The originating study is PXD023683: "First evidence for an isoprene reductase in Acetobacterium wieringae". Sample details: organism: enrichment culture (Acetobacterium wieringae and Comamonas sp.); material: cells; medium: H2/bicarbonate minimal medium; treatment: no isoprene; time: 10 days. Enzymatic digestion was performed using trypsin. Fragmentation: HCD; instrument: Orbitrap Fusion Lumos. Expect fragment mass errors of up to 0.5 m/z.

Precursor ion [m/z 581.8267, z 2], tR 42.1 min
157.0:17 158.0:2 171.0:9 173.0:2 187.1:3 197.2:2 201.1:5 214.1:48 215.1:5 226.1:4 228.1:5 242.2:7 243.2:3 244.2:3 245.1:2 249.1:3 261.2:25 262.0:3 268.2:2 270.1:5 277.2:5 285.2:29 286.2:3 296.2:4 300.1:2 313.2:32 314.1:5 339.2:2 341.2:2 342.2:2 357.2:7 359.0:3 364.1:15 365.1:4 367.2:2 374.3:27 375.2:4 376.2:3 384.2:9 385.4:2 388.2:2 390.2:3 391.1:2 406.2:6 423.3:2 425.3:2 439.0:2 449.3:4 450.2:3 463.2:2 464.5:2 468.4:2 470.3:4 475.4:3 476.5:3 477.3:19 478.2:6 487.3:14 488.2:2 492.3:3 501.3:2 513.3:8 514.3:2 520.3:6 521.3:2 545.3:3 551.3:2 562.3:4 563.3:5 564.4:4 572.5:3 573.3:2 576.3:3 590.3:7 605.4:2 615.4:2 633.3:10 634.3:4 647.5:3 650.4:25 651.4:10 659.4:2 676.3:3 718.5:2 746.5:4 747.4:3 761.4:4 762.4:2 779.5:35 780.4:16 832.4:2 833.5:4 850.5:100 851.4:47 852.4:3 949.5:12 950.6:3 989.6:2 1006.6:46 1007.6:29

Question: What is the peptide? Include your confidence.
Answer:
#1 (+43.01)-LGVAEYIINK	85%

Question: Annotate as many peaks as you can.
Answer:
y7	850.5
b2	214.1
y7 isotope	851.4
y9	1006.6
y6	779.5
b3	313.2
y9 isotope	1007.6
a3	285.2
y3	374.3
y2	261.2
y5	650.4
b1	157.0
y6 isotope	780.4
y4	487.3
y8	949.5
y5-NH3	633.3
y5 isotope	651.4
b4	384.2
b5	513.3
y3-NH3	357.2
y3 isotope	375.2
y5-NH3 isotope	634.3
y4-NH3	470.3
y8 isotope	950.6
b6	676.3
y2-NH3	244.2
b5 isotope	514.3
b4 isotope	385.4
y4 isotope	488.2

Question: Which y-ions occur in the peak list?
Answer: y2, y3, y4, y5, y6, y7, y8 and y9.